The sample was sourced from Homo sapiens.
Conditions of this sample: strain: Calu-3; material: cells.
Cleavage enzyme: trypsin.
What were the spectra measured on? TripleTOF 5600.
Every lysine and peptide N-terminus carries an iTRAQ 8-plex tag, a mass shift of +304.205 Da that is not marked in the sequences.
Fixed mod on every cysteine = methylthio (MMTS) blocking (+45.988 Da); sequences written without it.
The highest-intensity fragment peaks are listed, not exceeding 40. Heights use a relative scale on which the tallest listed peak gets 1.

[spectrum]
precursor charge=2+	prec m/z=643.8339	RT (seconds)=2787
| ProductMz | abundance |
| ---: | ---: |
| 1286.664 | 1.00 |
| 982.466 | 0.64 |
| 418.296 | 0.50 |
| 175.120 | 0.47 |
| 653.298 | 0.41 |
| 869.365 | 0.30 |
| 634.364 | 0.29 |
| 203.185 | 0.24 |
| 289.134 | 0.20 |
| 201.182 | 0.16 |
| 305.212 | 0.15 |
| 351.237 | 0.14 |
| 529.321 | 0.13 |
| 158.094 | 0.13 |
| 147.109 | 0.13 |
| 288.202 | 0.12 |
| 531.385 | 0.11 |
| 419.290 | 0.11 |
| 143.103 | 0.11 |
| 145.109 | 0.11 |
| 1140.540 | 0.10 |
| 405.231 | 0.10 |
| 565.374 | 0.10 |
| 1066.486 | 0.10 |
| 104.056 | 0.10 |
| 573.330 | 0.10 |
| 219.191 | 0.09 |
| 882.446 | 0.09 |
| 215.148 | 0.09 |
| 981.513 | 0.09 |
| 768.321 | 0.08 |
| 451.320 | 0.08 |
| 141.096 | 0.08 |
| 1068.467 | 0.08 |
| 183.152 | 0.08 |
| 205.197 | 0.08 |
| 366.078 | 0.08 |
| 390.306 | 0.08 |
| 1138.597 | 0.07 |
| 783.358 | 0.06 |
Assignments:
mz,ion
1286.664,prec
418.296,b1
175.120,y1
653.298,y5
869.365,y7
634.364,b3
289.134,y2-NH3
305.212,cleaved tag
158.094,y1-NH3
405.231,y3
882.446,b5
981.513,b6
768.321,y6
366.078,internal TDC
390.306,a1
783.358,b4
Candidates: {"LTDCVVMR": "confident"}
Modified residues: only the fixed ones | Intensity explained: 56% | Backbone bonds with an ion: 7 of 7 | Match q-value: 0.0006 | Precursor neutral mass: 1285.653 Da